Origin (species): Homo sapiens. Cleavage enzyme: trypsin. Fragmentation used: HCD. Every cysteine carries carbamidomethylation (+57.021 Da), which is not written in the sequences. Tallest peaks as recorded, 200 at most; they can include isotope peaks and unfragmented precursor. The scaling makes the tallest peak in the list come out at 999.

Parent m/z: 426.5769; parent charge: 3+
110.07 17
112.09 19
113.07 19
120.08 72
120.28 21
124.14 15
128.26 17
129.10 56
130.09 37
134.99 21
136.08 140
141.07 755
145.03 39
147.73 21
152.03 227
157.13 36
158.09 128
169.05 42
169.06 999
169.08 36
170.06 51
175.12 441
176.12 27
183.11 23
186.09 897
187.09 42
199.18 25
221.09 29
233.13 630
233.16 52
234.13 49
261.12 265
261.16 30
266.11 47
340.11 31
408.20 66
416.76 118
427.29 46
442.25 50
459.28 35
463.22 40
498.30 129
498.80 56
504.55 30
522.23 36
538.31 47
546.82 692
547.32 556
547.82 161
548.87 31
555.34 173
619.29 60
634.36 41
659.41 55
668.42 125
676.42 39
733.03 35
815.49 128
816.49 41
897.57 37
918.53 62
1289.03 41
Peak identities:
ion	m/z
y1	175.12
y3	459.28
y6(2+)	416.76
y7(2+)	498.30
y8(2+)	546.82
b2	186.09
y3-NH3	442.25
y4-NH3	555.34
y5-NH3	668.42
y6-NH3	815.49
y8-NH3(2+)	538.31
b2-NH3	169.06
b3-NH3	266.11
a2	158.09
internal-PY-CO	233.13
internal-FI-CO	233.16
internal-PY	261.12
internal-FI	261.16
internal-PYF	408.20
internal-NPYF	522.23
R-NH3 immonium	112.09
F immonium	120.08
Y immonium	136.08
b2-NH3 iso1	170.06
y1 iso1	176.12
b2 iso1	187.09
internal-PY-CO iso1	234.13
y7(2+) iso1	498.80
y8(2+) iso1	547.32
y8(2+) iso2	547.82
y6-NH3 iso1	816.49
Match: ANPYFILQRR
How sure: 99%
Modified residues: none
Intensity explained: 76%
Protein match: TBC1 domain family member 9 (TBC1D9, Q6ZT07)
Observed mass: 1276.709 Da
Order taken from the database: A1-N2, F5-L7, Q8-R9